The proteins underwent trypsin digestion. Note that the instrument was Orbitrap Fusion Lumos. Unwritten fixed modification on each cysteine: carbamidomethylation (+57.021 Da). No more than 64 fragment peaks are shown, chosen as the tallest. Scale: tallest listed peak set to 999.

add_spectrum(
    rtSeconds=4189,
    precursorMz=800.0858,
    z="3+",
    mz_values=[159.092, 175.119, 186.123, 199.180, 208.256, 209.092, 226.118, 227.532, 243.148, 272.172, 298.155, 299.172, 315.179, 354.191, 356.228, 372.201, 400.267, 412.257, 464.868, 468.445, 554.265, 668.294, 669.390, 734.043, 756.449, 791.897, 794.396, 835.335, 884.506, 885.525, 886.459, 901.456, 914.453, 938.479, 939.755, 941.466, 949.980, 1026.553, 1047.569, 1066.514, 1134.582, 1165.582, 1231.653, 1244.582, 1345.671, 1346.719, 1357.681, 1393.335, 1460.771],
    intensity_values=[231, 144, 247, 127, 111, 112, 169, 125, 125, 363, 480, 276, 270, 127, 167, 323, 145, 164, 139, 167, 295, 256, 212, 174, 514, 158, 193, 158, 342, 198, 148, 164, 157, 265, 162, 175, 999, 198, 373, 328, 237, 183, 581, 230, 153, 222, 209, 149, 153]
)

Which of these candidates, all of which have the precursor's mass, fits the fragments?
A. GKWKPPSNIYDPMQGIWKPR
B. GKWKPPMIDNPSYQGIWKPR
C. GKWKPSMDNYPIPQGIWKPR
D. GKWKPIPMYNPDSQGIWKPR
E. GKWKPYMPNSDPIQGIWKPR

Select B (GKWKPPMIDNPSYQGIWKPR).

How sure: 0.99
Ions assigned:
y1: 175.12
y2: 272.17
y3: 400.27
y6: 756.45
y7: 884.51
y8: 1047.57
y10: 1231.65
y15++: 901.46
y16++: 949.98
b2: 186.12
b3: 372.20
y16-NH3++: 941.47
b3-H2O: 354.19
internal QGI: 299.17
internal KW: 315.18
internal PPMID: 554.27
Imm-W: 159.09